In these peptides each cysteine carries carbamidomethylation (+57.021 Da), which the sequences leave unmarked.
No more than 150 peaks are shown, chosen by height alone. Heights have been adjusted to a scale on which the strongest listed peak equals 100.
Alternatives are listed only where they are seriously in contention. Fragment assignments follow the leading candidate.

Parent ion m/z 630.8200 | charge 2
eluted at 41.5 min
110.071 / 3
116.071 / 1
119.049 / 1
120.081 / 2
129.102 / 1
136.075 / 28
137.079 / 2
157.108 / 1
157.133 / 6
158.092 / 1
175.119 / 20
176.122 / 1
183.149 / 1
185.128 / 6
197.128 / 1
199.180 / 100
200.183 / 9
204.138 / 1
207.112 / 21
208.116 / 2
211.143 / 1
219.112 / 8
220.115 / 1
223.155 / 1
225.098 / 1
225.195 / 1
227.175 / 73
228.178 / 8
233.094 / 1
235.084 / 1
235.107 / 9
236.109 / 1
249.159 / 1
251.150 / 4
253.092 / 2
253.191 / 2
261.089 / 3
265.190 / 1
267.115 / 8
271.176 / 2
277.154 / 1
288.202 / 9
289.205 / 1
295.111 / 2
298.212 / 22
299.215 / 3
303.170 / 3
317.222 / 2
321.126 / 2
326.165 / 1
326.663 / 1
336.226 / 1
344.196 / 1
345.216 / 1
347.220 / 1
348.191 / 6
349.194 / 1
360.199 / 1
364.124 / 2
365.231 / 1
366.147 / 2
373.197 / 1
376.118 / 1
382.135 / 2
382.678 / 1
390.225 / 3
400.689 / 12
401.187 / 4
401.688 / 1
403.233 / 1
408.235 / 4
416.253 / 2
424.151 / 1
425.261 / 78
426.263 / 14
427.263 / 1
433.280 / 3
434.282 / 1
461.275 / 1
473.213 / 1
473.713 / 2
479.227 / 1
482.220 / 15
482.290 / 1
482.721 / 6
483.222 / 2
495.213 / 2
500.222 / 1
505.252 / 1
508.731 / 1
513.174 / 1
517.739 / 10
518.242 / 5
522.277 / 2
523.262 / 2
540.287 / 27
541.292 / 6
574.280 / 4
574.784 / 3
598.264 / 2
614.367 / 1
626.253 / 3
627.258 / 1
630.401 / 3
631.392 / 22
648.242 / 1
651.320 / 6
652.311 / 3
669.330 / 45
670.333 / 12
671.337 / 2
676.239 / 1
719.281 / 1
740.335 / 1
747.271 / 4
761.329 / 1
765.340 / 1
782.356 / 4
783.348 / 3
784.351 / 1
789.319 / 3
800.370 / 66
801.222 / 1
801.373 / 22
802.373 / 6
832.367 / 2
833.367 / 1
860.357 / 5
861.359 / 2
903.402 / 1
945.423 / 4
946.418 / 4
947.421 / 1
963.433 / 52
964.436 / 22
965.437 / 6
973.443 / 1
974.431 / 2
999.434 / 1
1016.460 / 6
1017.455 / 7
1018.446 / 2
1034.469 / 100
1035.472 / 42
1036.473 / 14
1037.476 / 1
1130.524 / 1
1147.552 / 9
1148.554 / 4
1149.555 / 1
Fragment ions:
- y1 +R, 175.119
- y2 +L, 288.202
- y3 +H, 425.261
- y4 +D, 540.287
- y5 +E, 669.330
- y6 +M, 800.370
- y6(2+), 400.689
- y7 +Y, 963.433
- y7(2+), 482.220
- y8 +A, 1034.469
- y8(2+), 517.739
- y9 +L, 1147.552
- y9(2+), 574.280
- b2 +IL, 227.175
- b3 +A, 298.212
- b4 +Y, 461.275
- b8, 973.443
- y1-H2O, 157.108
- y1-NH3, 158.092
- y2-NH3, 271.176
- y3-NH3, 408.235
- y4-H2O, 522.277
- y4-NH3, 523.262
- y5-H2O, 651.320
- y5-H2O(2+), 326.165
- y6-H2O, 782.356
- y6-NH3, 783.348
- y7-H2O, 945.423
- y7-H2O(2+), 473.213
- y8-H2O, 1016.460
- y8-H2O(2+), 508.731
- y9-NH3, 1130.524
- a2, 199.180
- a4, 433.280
- internal-LA-CO, 157.133
- internal-LA, 185.128
- internal-AY-CO, 207.112
- internal-HL-CO, 223.155
- internal-DH-CO, 225.098
- internal-ME-CO, 233.094
- internal-AY, 235.107
- internal-HL, 251.150
- internal-DH, 253.092
- internal-ME, 261.089
- internal-YM-CO, 267.115
- internal-YM, 295.111
- internal-LAY, 348.191
- internal-EDH-H2O, 364.124
- internal-AYM, 366.147
- internal-MED, 376.118
- internal-EDH, 382.135
- internal-YME, 424.151
- internal-LAYM, 479.227
- internal-MEDH, 513.174
- H immonium, 110.071
- Y immonium, 136.075
- Y immonium M+1, 137.079
- y1 M+1, 176.122
- a2 M+1, 200.183
- internal-AY-CO M+1, 208.116
- b2 M+1, 228.178
- internal-AY M+1, 236.109
- y2 M+1, 289.205
- b3 M+1, 299.215
- y5-H2O(2+) M+1, 326.663
- internal-LAY M+1, 349.194
- y6(2+) M+1, 401.187
- y6(2+) M+2, 401.688
- y3 M+1, 426.263
- y3 M+2, 427.263
- a4 M+1, 434.282
- y7(2+) M+1, 482.721
- y7(2+) M+2, 483.222
- y8(2+) M+1, 518.242
- y4 M+1, 541.292
- y9(2+) M+1, 574.784
- y5 M+1, 670.333
- y5 M+2, 671.337
- y6-NH3 M+1, 784.351
- y6 M+1, 801.373
- y6 M+2, 802.373
- y7 M+1, 964.436
- y7 M+2, 965.437
- y8-H2O M+1, 1017.455
- y8 M+1, 1035.472
- y8 M+2, 1036.473
- y8 M+3, 1037.476
- y9 M+1, 1148.554
- y9 M+2, 1149.555
Candidates:
1. ILAYMEDHLR (confidence 0.99)
PTMs: none
Calculated monoisotopic mass: 1259.6332 Da
Precursor error: -6.2 ppm
Explained intensity: 89%
Backbone bonds with an ion: 9 of 9
From protein: Receptor-type tyrosine-protein phosphatase-like N (PTPRN, Q16849)
Taxon: Homo sapiens
Residues whose order the peaks leave open: none

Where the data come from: The biological source of the sample is Homo sapiens. These are HCD spectra.